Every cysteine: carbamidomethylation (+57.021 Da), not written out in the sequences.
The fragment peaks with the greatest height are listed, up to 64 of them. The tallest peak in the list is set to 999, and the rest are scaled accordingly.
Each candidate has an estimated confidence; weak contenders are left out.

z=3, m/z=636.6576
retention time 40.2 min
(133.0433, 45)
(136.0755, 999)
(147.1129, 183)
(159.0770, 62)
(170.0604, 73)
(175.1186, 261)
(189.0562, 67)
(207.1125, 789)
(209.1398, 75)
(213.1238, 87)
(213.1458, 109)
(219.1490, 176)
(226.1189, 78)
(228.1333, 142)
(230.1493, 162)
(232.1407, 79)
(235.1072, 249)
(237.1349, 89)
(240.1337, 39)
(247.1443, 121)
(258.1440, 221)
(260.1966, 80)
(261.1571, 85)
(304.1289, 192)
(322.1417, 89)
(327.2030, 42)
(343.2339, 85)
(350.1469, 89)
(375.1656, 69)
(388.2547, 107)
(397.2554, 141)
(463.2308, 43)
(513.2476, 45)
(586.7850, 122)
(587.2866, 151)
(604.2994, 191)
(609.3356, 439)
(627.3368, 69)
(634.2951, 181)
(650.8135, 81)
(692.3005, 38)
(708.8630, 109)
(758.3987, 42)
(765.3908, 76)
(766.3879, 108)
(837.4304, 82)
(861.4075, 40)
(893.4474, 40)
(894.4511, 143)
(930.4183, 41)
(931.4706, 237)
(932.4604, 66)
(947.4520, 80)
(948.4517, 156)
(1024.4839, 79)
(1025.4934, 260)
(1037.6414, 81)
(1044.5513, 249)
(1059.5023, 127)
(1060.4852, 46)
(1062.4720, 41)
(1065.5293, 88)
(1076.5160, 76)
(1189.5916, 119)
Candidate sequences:
1. AYSAVVQLQSHDPDHIK - 0.99
PTMs: none
Explained intensity: 54%
Backbone bonds with an ion: 11 of 16
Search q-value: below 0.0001
From protein: arginine--tRNA ligase (DPMN_108013, A0A9D4K7R2)
Protein positions: 291-307
Species: Dreissena polymorpha
Neutral mass: 1906.951 Da
Order taken from the database: A1-Y2, V6-Q7, S10-D12, P13-D14
Explained peaks: immonium Y at 136.0755; a2 at 207.1125; y5 at 609.3356; b2 at 235.1072; int. SAV at 258.1440; b3-H2O at 304.1289; y1 at 147.1129; y8 at 948.4517; y10-NH3^2 iso1 at 587.2866; int. VQ at 228.1333; y3 at 397.2554; y10-NH3^2 at 586.7850; y10 at 1189.5916; y12^2 at 708.8630; b3 at 322.1417; int. HDP at 350.1469; y15^2 at 837.4304; y11-NH3^2 at 650.8135; y2 at 260.1966; y9 at 1076.5160; b4-H2O at 375.1656; int. SA at 159.0770; int. PDHI at 463.2308; y13^2 at 758.3987; int. VVQ at 327.2030; int. SAV-H2O at 240.1337

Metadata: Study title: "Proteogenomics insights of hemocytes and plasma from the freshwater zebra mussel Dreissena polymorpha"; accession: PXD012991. The analysed material came from Dreissena polymorpha. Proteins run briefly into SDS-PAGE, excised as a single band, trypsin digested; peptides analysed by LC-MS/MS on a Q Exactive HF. Peptides were produced with trypsin as the protease.